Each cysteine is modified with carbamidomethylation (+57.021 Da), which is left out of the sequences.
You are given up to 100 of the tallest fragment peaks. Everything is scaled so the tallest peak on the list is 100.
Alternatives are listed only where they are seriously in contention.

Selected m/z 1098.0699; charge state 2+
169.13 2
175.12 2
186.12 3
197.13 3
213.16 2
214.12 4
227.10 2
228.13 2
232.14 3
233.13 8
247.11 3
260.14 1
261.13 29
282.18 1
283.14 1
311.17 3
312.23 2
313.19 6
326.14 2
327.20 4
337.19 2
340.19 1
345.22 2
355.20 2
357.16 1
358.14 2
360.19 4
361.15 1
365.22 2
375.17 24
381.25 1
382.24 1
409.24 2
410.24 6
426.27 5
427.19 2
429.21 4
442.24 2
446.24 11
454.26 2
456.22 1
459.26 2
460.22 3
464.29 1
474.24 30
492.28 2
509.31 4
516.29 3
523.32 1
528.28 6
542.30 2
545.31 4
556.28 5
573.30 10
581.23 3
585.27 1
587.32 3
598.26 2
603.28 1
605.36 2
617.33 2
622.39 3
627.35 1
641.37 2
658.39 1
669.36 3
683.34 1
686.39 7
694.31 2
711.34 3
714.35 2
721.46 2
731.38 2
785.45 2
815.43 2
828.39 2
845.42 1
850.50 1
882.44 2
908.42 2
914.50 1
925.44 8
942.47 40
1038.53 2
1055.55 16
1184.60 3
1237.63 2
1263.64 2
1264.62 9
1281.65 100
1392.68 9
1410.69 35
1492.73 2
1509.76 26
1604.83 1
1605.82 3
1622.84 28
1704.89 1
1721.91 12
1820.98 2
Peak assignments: 1281.65 is y12, 942.47 is y9, 1410.69 is y13, 474.24 is b4, 261.13 is b2, 1622.84 is y15, 1509.76 is y14, 375.17 is b3, 1055.55 is y10, 1721.91 is y16, 446.24 is a4, 573.30 is b5, 1392.68 is y13-H2O, 1264.62 is y12-NH3, 233.13 is a2, 925.44 is y9-NH3, 686.39 is b6, 410.24 is b4-CH4SO, 528.28 is y10++, 313.19 is internal NVV, 556.28 is b5-NH3, 426.27 is internal LNVV, 545.31 is a5, 327.20 is internal LNV, 214.12 is internal NV, 509.31 is b5-CH4SO, 516.29 is y5, 186.12 is internal NV-CO, 622.39 is b6-CH4SO, 311.17 is b3-CH4SO, 669.36 is b6-NH3, 232.14 is y2, 197.13 is b2-CH4SO, 1605.82 is y15-NH3, 1184.60 is y11, 617.33 is y6, 731.38 is y7, 1492.73 is y14-NH3, 459.26 is y4, 714.35 is y7-NH3, 228.13 is internal LN, 227.10 is internal EP, 175.12 is y1, 598.26 is internal PNNTGN, 213.16 is internal VL, 1263.64 is y12-H2O, 721.46 is b7-CH4SO, 785.45 is b7, 828.39 is y8-NH3, 1820.98 is y17, 442.24 is y4-NH3, 358.14 is b3-NH3, 1038.53 is y10-NH3, 312.23 is internal VVL, 326.14 is internal PNN, 345.22 is y3, 427.19 is internal PNNT, 1604.83 is y15-H2O, 357.16 is b3-H2O, 850.50 is b8-CH4SO, 340.19 is internal PEI, 1704.89 is y16-NH3, 914.50 is b8, 845.42 is y8, 456.22 is b4-H2O, 658.39 is a6
Suggested sequence: M(ox)LNVVLVEPEIPNNTGNIGR
Confidence: 0.99
Modified residues: oxidation on M1; Molecular formula: C94H159N27O31S; Share of listed intensity explained: 89%; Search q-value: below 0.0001; Protein match: Putative tRNA (cytidine(34)-2'-O)-methyltransferase (Fjoh_0078, A5FNU8); Taxon: Flavobacterium johnsoniae; Precursor neutral mass: 2194.125 Da; Residues the ladder does not order: M1-L2

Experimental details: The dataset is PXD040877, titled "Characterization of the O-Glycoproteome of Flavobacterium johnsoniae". The sample comes from Flavobacterium johnsoniae UW101. Recorded for this sample: strain: UW101; material: soluble fraction; extract: SDS-PAGE gel bands, trypsin digest. Protease: trypsin. What were the spectra measured on? Orbitrap Fusion Lumos.